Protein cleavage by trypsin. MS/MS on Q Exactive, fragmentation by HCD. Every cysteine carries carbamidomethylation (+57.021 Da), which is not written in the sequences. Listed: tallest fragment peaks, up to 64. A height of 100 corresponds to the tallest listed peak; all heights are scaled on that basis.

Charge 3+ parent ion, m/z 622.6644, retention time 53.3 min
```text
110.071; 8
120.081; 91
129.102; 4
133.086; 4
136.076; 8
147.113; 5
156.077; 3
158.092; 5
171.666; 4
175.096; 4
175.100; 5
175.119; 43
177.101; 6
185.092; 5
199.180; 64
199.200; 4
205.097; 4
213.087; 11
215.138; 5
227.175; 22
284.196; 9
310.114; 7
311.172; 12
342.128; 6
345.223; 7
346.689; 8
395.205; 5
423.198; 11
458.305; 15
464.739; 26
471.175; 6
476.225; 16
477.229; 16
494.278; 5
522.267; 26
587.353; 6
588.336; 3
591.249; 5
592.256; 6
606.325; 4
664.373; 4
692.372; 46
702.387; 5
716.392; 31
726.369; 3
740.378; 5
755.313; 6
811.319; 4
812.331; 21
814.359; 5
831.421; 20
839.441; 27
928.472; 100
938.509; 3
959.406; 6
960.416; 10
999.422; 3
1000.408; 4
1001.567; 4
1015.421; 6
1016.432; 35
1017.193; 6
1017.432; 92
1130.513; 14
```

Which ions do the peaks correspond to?
175.119 = y1 +R | 345.223 = y3 +GL | 458.305 = y4 +I | 587.353 = y5 +E | 716.392 = y6 +E | 831.421 = y7 +D | 928.472 = y8 +P | 464.739 = y8++ | 310.114 = b3 +HGD | 423.198 = b4 +I | 522.267 = b5 +V | 311.172 = b6++ +V | 692.372 = b7 +A | 346.689 = b7++ | 839.441 = b8 +F | 938.509 = b9 +V | 158.092 = y1-NH3 | 395.205 = a4 | 664.373 = a7 | 185.092 = internal PD-CO | 213.087 = internal PD | 284.196 = internal IGL | 342.128 = internal PDE | 471.175 = internal PDEE | 110.071 = imm(H) | 120.081 = imm(F)

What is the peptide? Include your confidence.
HGDIVVAFVPDEEIGLR
Chance of being right: 99%

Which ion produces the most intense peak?
Peak m/z 928.472 -> y8: the last 8 residues (PDEEIGLR), charge 1+.

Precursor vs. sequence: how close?
Computed m/z 622.6634, giving +1.6 ppm error.

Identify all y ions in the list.
y1, y3, y4, y5, y6, y7 and y8.